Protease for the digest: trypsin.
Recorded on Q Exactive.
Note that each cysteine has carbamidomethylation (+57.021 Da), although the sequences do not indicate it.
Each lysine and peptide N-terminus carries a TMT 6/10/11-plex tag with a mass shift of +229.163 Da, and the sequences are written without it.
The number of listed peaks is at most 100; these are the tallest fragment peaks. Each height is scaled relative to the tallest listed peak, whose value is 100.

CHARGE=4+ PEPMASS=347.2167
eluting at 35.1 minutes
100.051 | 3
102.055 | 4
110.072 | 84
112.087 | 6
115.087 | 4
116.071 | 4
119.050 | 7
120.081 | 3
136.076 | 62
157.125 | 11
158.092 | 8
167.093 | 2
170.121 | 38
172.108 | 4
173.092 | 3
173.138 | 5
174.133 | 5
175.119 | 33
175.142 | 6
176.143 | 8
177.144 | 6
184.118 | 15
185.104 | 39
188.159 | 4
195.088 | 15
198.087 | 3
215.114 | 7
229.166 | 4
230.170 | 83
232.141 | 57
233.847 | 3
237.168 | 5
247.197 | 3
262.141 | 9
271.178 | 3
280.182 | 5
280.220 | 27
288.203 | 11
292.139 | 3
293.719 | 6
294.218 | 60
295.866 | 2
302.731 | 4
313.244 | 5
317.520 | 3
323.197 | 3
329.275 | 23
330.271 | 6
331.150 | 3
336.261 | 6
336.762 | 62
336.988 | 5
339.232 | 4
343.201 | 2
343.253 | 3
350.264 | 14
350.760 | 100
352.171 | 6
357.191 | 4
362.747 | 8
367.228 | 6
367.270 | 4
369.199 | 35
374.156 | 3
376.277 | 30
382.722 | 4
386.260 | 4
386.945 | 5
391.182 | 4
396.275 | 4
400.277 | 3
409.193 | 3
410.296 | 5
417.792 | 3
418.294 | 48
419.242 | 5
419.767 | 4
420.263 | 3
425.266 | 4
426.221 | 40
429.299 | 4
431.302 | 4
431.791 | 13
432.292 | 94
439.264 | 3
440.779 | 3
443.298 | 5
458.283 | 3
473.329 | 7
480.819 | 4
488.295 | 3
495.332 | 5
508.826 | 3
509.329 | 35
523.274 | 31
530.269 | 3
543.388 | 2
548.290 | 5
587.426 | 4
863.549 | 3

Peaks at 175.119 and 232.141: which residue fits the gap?
The gap comes to 57.022. The residue that fits is glycine (G), residue mass 57.021.

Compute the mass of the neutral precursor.
1384.838 Da; that is (m/z − 1.00728) times 4.

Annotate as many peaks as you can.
[(350.760, "b2++"), (432.292, "b3++"), (110.072, "Imm-H"), (230.170, "cleaved tag"), (136.076, "Imm-Y"), (294.218, "b1++"), (232.141, "y2"), (426.221, "y4"), (185.104, "y3++"), (369.199, "y3"), (509.329, "b5++"), (175.119, "y1"), (523.274, "y5"), (195.088, "int GH"), (262.141, "y5++"), (158.092, "y1-NH3"), (215.114, "y2-NH3"), (112.087, "Imm-R-NH3"), (352.171, "y3-NH3"), (587.426, "b1"), (480.819, "b4++"), (409.193, "y4-NH3"), (292.139, "int PGH"), (167.093, "int GH-CO")]

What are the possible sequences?
KIYPGHGR
Certainty: 0.99
Not ruled out: nothing close

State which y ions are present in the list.
y1, y2, y3, y4 and y5.

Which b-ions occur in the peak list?
b1, b2, b3, b4 and b5.

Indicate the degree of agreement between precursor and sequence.
The calculated m/z equals 347.2159; accordingly, the error equals +2.3 ppm.

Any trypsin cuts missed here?
1: after K1.